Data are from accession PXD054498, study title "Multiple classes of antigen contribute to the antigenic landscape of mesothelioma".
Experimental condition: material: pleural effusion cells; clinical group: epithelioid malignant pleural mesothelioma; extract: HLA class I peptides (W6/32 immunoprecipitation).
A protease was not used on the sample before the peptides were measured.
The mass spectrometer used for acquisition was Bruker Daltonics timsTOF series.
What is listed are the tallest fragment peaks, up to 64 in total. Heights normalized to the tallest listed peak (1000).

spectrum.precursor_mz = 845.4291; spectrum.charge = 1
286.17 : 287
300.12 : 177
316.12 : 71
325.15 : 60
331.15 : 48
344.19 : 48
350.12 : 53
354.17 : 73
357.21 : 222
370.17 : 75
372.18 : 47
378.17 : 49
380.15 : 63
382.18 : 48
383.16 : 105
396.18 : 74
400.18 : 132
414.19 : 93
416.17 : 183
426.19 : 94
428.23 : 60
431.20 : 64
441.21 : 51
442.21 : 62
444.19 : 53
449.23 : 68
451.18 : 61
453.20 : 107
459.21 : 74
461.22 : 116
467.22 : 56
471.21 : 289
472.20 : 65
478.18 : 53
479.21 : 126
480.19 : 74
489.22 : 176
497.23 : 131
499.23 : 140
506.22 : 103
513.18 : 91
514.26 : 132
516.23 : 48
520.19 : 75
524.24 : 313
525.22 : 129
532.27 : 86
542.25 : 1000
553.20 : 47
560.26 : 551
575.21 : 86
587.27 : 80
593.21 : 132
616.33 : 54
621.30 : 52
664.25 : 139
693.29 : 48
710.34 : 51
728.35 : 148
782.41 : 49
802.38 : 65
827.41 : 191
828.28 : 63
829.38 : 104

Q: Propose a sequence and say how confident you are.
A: TQSTAAPAV (prob. 99%)

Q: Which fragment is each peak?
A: 286.17 is y3 +PAV; 357.21 is y4 +A; 616.33 is y7 +STA; 489.22 is b5; 560.26 is b6 +A; 728.35 is b8 +PA; 400.18 is b4-H2O; 471.21 is b5-H2O; 472.20 is b5-NH3; 542.25 is b6-H2O; 710.34 is b8-H2O; 532.27 is a6; 827.41 is precursor-H2O; 331.15 is internal STAA

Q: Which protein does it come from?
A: Src-like-adapter (SLA, Q13239), residues 177 to 185.

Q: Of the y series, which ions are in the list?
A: y3, y4 and y7.

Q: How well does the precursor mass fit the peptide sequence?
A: Computed m/z 845.4363, giving -8.5 ppm error.

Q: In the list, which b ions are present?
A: b5, b6 and b8.